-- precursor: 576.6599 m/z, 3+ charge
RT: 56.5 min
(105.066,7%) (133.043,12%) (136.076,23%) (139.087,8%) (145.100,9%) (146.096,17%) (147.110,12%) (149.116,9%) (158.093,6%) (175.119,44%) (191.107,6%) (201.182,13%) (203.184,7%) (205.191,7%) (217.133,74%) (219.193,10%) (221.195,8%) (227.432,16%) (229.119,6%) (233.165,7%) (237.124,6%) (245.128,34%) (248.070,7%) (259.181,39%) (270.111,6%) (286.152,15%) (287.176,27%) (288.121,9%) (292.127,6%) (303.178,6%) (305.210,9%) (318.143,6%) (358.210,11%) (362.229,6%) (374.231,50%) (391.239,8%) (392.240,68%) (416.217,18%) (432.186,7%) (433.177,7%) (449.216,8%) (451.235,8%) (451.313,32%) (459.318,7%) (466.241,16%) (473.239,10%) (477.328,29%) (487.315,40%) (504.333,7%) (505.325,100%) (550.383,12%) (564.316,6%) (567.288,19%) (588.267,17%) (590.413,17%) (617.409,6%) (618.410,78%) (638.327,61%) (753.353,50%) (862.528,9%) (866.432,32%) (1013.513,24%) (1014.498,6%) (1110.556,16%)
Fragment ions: [(136.076, "imm Y"), (158.093, "y1-17"), (175.119, "y1"), (217.133, "int. PF-28"), (229.119, "int. LD"), (245.128, "int. PF"), (286.152, "y2-17"), (288.121, "int. DAT"), (292.127, "int. YQ"), (303.178, "y2"), (305.210, "whole tag"), (358.210, "int. LPF"), (392.240, "b1"), (449.216, "y3-17"), (466.241, "y3"), (473.239, "int. PFLD"), (477.328, "a2"), (487.315, "b2-18"), (505.325, "b2"), (567.288, "y4"), (590.413, "a3"), (618.410, "b3"), (638.327, "y5"), (753.353, "y6"), (862.528, "b5"), (866.432, "y7"), (1013.513, "y8"), (1110.556, "y9")]
Candidate sequences:
1. (+304.21)-SLLPFLDATYQR (confidence 99%)
Theoretical neutral mass: 1726.9561 Da; Intensity explained: 65%; Bonds covered: 11 of 11; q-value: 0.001; Source protein: E3 ubiquitin-protein ligase RNF213 (RNF213, A0A452EYY6)

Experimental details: The material is from Capra hircus. Proteins were proteolysed with trypsin. Instrument for these spectra: Q Exactive HF.